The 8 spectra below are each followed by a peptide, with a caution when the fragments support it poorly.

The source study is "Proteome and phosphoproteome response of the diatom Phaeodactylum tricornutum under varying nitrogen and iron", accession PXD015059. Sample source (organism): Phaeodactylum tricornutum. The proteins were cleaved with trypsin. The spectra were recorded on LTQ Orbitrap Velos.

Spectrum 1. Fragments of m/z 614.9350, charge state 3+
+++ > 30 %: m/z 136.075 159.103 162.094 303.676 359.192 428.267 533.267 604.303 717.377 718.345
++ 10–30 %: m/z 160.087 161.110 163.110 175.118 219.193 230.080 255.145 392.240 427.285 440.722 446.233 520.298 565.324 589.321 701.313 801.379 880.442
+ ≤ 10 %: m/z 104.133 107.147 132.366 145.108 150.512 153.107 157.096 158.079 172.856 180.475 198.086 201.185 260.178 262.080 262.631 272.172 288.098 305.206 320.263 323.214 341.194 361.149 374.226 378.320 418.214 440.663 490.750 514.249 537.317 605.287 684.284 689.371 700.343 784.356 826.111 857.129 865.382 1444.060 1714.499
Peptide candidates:
* [+304.2054]-SQS[+79.9663]QYM[+15.9949]NASSSPR (confidence 99%)
Labelled peaks: y1+ 175.12, y2+ 272.17, y4+ 446.23, y5+ 533.27, y6+ 604.30, y7+ 718.35, y8+ 865.38, b1+ 392.24, b2+ 520.30, y2-NH3+ 255.15, y3-H2O+ 341.19, y7-H2O+ 700.34, y7-NH3+ 701.31, y8-CH4SO+ 801.38, b3-H3PO4+ 589.32, b4-H3PO4+ 717.38, b5-H3PO4+ 880.44, Imm-Y 136.08

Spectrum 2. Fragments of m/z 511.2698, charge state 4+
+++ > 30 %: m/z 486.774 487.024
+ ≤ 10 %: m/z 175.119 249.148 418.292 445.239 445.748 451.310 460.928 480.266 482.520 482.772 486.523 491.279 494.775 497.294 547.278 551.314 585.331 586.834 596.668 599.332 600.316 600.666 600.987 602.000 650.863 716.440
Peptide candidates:
* [+304.2054]-GRQENVLAQFPS[+79.9663]RR (confidence 99%)
Labelled peaks: y1+ 175.12, b5++ 445.24, b6++ 494.78, b7++ 551.31, b8++ 586.83, b9++ 650.86, y4-H3PO4+ 497.29, y4-H3PO4++ 249.15, y10-H3PO4++ 585.33, prec-H3PO4++++ 486.77, prec-H3PO4++++ isotope 487.02

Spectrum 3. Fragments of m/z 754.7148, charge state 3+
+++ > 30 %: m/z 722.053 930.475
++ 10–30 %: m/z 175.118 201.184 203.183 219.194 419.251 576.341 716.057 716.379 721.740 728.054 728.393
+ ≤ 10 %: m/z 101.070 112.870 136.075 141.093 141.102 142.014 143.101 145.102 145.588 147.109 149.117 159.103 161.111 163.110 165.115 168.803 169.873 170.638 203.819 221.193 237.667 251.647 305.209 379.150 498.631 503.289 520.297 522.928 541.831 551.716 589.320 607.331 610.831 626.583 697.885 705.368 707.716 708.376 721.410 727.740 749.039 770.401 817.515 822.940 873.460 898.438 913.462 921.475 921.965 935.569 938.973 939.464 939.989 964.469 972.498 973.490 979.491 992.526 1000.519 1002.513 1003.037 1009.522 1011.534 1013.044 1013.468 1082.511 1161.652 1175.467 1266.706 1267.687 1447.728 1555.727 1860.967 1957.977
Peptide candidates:
* [+304.2054]-NTSYQDS[+79.9663]FK[+304.2054]TNLR (confidence 99%)
Labelled peaks: y1+ 175.12, y4+ 503.29, y6++ 541.83, b1+ 419.25, b2+ 520.30, b3+ 607.33, b4+ 770.40, b5+ 898.44, b6+ 1013.47, y7-H3PO4++ 576.34, y8-H3PO4+ 1266.71, y9-H3PO4++ 697.89, y11-H3PO4++ 822.94, y12-H3PO4++ 873.46, b3-H2O+ 589.32, b7-H3PO4+ 1082.51, b11-H3PO4++ 938.97, prec-H3PO4+++ 722.05, prec-NH3+++ 749.04, Imm-Q 101.07, Imm-Y 136.08, whole tag 305.21

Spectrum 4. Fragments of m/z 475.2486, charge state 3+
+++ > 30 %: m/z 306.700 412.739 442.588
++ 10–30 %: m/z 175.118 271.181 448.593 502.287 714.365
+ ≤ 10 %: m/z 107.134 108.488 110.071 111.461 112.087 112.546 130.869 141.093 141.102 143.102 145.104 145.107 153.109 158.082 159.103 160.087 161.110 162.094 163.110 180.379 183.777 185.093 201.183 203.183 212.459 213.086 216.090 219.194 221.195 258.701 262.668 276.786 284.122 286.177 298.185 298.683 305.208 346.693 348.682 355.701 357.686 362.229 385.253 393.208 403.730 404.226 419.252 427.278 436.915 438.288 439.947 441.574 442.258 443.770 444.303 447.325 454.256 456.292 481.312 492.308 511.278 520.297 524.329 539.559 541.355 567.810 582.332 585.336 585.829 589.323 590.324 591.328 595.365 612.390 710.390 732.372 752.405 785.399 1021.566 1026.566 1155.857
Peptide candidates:
* [+304.2054]-GGT[+79.9663]PDAPLRR (confidence 99%)
Labelled peaks: y1+ 175.12, y3+ 444.30, y4+ 541.36, y4++ 271.18, y5+ 612.39, y5++ 306.70, y7++ 412.74, b1+ 362.23, b2+ 419.25, y3-NH3+ 427.28, y4-NH3+ 524.33, y4-NH3++ 262.67, y5-NH3+ 595.37, y5-NH3++ 298.19, y6-NH3+ 710.39, y6-NH3++ 355.70, y7-H2O++ 403.73, y7-NH3++ 404.23, y8-H3PO4++ 454.26, b3-H3PO4+ 502.29, b5-H3PO4+ 714.37, b6-H3PO4+ 785.40, prec-H3PO4+++ 442.59, internal PD-CO 185.09, internal PD 213.09, internal PDA 284.12, Imm-R-NH3 112.09

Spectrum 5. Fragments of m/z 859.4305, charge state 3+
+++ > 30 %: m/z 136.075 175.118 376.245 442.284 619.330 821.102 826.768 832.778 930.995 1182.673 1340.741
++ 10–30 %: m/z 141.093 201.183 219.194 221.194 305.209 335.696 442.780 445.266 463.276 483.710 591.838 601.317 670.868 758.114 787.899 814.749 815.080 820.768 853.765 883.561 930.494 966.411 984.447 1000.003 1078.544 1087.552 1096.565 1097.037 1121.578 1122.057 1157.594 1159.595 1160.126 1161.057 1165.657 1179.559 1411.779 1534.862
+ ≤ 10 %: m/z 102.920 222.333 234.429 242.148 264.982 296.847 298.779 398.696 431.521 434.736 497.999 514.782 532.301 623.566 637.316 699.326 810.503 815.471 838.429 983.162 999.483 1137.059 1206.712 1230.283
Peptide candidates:
* [+304.2054]-ASSS[+79.9663]PSTYAGTPSDK[+304.2054]YIR (confidence 70%)
* [+304.2054]-ASS[+79.9663]SPSTYAGTPSDK[+304.2054]YIR (confidence 20%)
Labelled peaks (best match): y1+ 175.12, y4+ 883.56, y4++ 442.28, y7+ 1182.67, y7++ 591.84, y9+ 1340.74, y9++ 670.87, y10+ 1411.78, y14++ 930.49, b1+ 376.25, b2+ 463.28, y7-NH3+ 1165.66, b2-H2O+ 445.27, b3-H2O+ 532.30, b4-H3PO4+ 619.33, prec-H3PO4+++ 826.77, Imm-Y 136.08, whole tag 305.21, y14++ isotope 931.00

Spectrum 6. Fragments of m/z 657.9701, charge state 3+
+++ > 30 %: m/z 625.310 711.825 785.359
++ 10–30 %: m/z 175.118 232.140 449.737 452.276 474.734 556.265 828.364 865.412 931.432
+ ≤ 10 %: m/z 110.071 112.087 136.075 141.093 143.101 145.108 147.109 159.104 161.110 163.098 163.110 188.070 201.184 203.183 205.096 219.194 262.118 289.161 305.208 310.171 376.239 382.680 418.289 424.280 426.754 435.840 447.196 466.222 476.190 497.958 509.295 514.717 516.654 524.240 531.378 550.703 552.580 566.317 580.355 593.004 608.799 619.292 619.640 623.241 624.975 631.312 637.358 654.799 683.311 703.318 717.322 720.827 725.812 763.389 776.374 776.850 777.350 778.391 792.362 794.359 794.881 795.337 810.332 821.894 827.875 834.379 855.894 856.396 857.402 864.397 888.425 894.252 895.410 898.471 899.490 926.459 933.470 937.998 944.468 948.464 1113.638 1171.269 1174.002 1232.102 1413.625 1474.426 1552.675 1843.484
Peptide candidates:
* [+304.2054]-FGGAGS[+79.9663]YPGGGRYEGR (confidence 99%)
Labelled peaks: y1+ 175.12, y2+ 232.14, y4+ 524.24, y9+ 948.46, y9++ 474.73, y10++ 556.27, b1+ 452.28, b2+ 509.30, b3+ 566.32, b4+ 637.36, y7-H2O+ 776.37, y7-NH3+ 777.35, y8-NH3+ 834.38, y9-NH3+ 931.43, y9-NH3++ 466.22, y12-H3PO4++ 619.29, y13-H3PO4++ 654.80, y14-H3PO4++ 683.31, y15-H3PO4++ 711.83, b6-H3PO4+ 763.39, b7-H3PO4+ 926.46, b14-H3PO4++ 821.89, a1+ 424.28, prec-H3PO4+++ 625.31, Imm-R-NH3 112.09, Imm-Y 136.08

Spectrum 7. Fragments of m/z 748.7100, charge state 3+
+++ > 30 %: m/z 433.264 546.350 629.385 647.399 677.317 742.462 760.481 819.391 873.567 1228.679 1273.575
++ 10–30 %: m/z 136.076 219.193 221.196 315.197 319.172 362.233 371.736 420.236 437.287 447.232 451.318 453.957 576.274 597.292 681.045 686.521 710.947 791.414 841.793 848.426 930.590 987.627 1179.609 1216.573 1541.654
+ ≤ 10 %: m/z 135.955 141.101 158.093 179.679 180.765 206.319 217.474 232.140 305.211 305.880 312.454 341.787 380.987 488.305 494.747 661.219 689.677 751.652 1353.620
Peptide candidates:
* [+304.2054]-GAITIIGGGDS[+79.9663]VAATEQSGR (confidence 99%)
Labelled peaks: y2+ 232.14, y3+ 319.17, y4+ 447.23, y5+ 576.27, y6+ 677.32, y8+ 819.39, b1+ 362.23, b2+ 433.26, b3+ 546.35, b4+ 647.40, b5+ 760.48, b6+ 873.57, b7+ 930.59, y1-NH3+ 158.09, y14-H3PO4+ 1273.58, b4-H2O+ 629.39, b5-H2O+ 742.46, b11-H3PO4+ 1228.68, whole tag 305.21

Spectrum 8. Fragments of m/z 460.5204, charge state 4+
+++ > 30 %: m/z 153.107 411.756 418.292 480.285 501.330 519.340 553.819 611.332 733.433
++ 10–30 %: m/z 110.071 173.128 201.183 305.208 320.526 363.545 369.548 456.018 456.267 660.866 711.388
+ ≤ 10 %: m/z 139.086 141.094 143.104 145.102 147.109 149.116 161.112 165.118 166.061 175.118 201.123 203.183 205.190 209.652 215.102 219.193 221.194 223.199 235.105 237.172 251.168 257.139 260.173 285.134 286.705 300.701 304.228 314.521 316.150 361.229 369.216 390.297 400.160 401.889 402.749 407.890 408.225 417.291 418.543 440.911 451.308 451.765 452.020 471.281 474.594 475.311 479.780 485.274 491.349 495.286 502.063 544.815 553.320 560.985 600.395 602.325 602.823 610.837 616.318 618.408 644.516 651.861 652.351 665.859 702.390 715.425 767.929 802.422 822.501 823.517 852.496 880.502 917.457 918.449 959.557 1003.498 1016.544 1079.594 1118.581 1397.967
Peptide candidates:
* [+304.2054]-LTVDFHTNK[+304.2054]R (confidence 99%)
Labelled peaks: y1+ 175.12, y3++ 361.23, y4+ 822.50, y4++ 411.76, y5+ 959.56, y5++ 480.29, y5+++ 320.53, y6++ 553.82, y6+++ 369.55, y7++ 611.33, y7+++ 407.89, y8++ 660.87, y8+++ 440.91, y9++ 711.39, y9+++ 474.59, b1+ 418.29, b2+ 519.34, b3+ 618.41, b4+ 733.43, b5+ 880.50, y4-H2O++ 402.75, y5-H2O++ 471.28, y6-H2O++ 544.82, y7-H2O++ 602.33, y7-NH3++ 602.82, y8-H2O++ 651.86, y8-NH3++ 652.35, y9-H2O++ 702.39, b2-H2O+ 501.33, b3-H2O+ 600.40, b4-H2O+ 715.43, a1+ 390.30, a2+ 491.35, prec-H2O++++ 456.02, prec-NH3++++ 456.27, internal TV-CO 173.13, internal TV 201.12, internal VD 215.10, internal FH-CO 257.14, internal FH 285.13, internal TVD 316.15, internal DFH 400.16, Imm-H 110.07, whole tag 305.21, y7+++ isotope 408.23